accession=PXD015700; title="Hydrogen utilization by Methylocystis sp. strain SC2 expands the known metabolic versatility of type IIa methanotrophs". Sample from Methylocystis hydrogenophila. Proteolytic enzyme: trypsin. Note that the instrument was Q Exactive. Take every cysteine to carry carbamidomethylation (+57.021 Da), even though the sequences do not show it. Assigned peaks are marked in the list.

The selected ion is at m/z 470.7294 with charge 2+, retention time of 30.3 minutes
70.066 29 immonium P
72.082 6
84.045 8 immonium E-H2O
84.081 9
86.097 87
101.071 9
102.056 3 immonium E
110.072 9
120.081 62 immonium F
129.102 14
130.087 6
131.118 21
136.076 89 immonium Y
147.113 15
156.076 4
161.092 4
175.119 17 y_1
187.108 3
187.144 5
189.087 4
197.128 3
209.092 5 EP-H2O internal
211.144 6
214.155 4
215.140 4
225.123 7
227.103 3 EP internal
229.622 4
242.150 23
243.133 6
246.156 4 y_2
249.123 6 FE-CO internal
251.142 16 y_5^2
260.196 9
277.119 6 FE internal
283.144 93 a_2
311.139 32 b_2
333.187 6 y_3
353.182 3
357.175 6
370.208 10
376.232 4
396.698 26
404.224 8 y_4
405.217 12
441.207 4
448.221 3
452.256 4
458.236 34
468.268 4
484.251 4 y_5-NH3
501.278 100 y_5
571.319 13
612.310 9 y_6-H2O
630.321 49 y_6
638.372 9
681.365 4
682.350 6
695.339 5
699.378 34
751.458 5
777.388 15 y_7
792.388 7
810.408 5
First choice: YFEPASAR [0.99]
Modified residues: none
Calculated mass: 939.4450 Da
Share of listed intensity explained: 55%
Bond coverage: 7 of 7
From protein: Succinyl-diaminopimelate desuccinylase (dapE, A0A3G8M0W3)
Order taken from the database: none
Probable second peptide in the scan: LQQLPGER, 2+, precursor 470.76. Ions: 242.150 = b_2; 370.208 = b_3; 458.236 = y_4; 571.319 = y_5; 699.378 = y_6